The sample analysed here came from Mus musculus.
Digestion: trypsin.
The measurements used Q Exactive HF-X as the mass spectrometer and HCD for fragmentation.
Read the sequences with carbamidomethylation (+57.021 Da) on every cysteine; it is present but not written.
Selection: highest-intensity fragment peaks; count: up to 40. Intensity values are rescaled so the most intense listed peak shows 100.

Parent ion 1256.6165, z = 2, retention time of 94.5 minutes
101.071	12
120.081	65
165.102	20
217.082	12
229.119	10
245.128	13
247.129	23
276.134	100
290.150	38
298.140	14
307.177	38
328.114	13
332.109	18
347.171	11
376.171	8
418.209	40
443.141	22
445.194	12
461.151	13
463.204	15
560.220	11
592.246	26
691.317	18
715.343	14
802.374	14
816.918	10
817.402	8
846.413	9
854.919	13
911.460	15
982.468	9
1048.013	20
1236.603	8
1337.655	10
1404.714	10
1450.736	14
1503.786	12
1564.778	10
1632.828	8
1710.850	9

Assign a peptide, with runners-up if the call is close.
1. AAFQPEASPSHLTLNSGLVESEDL (secure)

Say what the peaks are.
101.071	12 Q immonium
120.081	65 F immonium
165.102	20 ?
217.082	12 internal ES
229.119	10 y2-H2O
245.128	13 ?
247.129	23 y2
276.134	100 internal FQ
290.150	38 b3
298.140	14 internal PEA
307.177	38 ?
328.114	13 ?
332.109	18 internal SED
347.171	11 internal AFQ
376.171	8 y3
418.209	40 b4
443.141	22 ?
445.194	12 y4-H2O
461.151	13 internal ESED
463.204	15 y4
560.220	11 ?
592.246	26 y5
691.317	18 y6
715.343	14 b7
802.374	14 b8
816.918	10 ?
817.402	8 b16-H2O++
846.413	9 b17-NH3++
854.919	13 b17++
911.460	15 b18++
982.468	9 ?
1048.013	20 y20++
1236.603	8 b12
1337.655	10 b13
1404.714	10 ?
1450.736	14 b14
1503.786	12 ?
1564.778	10 b15
1632.828	8 ?
1710.850	9 y16

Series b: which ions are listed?
b3, b4, b7, b8, b12, b13, b14, b15, b17 and b18.

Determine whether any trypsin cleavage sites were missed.
None were missed.